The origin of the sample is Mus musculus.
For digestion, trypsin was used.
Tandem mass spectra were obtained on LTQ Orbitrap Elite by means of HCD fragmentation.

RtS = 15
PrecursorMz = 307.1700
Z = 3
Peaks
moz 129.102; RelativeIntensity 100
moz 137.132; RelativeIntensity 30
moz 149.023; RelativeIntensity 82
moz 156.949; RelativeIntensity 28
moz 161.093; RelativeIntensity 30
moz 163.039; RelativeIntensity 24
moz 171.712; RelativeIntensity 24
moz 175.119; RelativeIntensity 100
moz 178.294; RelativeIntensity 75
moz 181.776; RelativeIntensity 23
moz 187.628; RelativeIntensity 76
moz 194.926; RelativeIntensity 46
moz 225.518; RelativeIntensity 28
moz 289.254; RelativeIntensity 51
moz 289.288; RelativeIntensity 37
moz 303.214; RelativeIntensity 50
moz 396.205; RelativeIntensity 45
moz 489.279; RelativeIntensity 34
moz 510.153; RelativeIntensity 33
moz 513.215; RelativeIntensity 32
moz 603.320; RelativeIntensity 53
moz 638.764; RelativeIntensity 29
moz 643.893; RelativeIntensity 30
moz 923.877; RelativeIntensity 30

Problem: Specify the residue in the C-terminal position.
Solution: The residue is arginine (R).

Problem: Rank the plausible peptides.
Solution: KTSNDAKR
Match confidence: firm
Competing matches: -

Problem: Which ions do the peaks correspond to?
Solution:
175.119  y1
187.628  y3 2+
303.214  y2
396.205  y7 2+
489.279  y4
603.320  y5

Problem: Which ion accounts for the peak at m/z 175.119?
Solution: The signal at m/z 175.119 is annotated y1: the last residue (R), charge 1+.

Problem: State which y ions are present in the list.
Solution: y1, y2, y3, y4, y5 and y7.

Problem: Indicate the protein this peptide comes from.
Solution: Protein disulfide-isomerase A4 (Pdia4, P08003), residues 394 to 401.